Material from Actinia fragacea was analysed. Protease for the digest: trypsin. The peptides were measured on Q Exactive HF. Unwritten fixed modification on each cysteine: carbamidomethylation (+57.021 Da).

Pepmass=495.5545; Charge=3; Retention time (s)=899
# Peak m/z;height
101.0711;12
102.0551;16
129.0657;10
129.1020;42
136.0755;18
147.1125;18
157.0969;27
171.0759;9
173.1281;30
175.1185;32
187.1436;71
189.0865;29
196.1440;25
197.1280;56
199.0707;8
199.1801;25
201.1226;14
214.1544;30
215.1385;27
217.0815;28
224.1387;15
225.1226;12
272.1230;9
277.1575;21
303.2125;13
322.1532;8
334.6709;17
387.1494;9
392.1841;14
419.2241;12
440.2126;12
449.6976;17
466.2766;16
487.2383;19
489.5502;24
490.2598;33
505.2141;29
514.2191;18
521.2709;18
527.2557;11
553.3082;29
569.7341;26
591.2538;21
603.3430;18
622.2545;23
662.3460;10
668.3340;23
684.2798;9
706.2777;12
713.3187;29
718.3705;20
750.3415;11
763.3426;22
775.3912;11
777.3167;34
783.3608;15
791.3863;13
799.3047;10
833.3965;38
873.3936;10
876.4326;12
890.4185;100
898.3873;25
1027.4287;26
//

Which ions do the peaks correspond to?
101.0711 [a1], 102.0551 [E immonium], 136.0755 [Y immonium], 175.1185 [y1], 214.1544 [a2], 224.1387 [b2-18], 225.1226 [b2-17], 277.1575 [y4^2+], 303.2125 [y2], 334.6709 [y5^2+], 392.1841 [y6^2+], 440.2126 [b4-18], 449.6976 [y7^2+], 466.2766 [y3], 489.5502 [precursor-18^3+], 505.2141 [y8-18^2+], 514.2191 [y8^2+], 553.3082 [y4], 569.7341 [y9-18^2+], 622.2545 [y10^2+], 668.3340 [y5], 684.2798 [b6-18], 783.3608 [y6], 799.3047 [b7-18], 898.3873 [y7], 1027.4287 [y8]

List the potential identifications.
QLSEEDDDSYKR
Assignment confidence: very high

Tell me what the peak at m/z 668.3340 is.
m/z 668.3340 corresponds to y5, i.e. the last 5 residues (DSYKR), charge 1+.

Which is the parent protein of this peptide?
Large ribosomal subunit protein uL18 (LOC116297726, A0A6P8I247, Actinia tenebrosa), residues 210 to 221.

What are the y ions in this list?
y1, y2, y3, y4, y5, y6, y7, y8 and y10.